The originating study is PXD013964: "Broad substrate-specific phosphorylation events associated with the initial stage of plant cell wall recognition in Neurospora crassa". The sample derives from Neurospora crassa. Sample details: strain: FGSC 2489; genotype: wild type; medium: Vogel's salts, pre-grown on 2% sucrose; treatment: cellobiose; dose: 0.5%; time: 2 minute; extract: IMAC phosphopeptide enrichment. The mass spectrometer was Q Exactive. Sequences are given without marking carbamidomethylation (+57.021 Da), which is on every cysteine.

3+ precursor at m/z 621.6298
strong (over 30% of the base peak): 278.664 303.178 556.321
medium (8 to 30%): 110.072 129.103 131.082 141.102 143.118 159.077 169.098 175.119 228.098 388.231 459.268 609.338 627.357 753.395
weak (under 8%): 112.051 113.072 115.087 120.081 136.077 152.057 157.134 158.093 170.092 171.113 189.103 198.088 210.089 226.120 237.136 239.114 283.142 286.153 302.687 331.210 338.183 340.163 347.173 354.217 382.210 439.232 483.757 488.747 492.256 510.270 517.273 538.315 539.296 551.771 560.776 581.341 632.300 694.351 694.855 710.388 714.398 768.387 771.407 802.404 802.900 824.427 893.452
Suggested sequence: GLTTHVTGGS[Phospho]TGSAPAGGVR (moderate, 75%); or GLTTHVTGGST[Phospho]GSAPAGGVR (very weak, 25%)
The site of the modification is ambiguous.
Precursor neutral mass: 1861.868 Da
Peak labels (top candidate):
110.07 → imm H
131.08 → internal TG-CO
141.10 → internal AP-CO
143.12 → a2
158.09 → y1-NH3
159.08 → internal TG
169.10 → internal AP
171.11 → b2
175.12 → y1
226.12 → internal PAG
237.14 → internal HV
239.11 → internal TH
278.66 → y6^2
283.14 → internal PAGG
331.21 → y3
338.18 → internal THV
340.16 → internal TTH
382.21 → internal PAGGV
388.23 → y4
439.23 → internal TTHV
459.27 → y5
492.26 → b5-H2O
510.27 → b5
539.30 → y6-NH3
556.32 → y6
581.34 → a6
609.34 → b6
627.36 → y7
710.39 → b7
714.40 → y8
753.40 → y9-H2O
771.41 → y9
824.43 → b9
893.45 → b10-H3PO4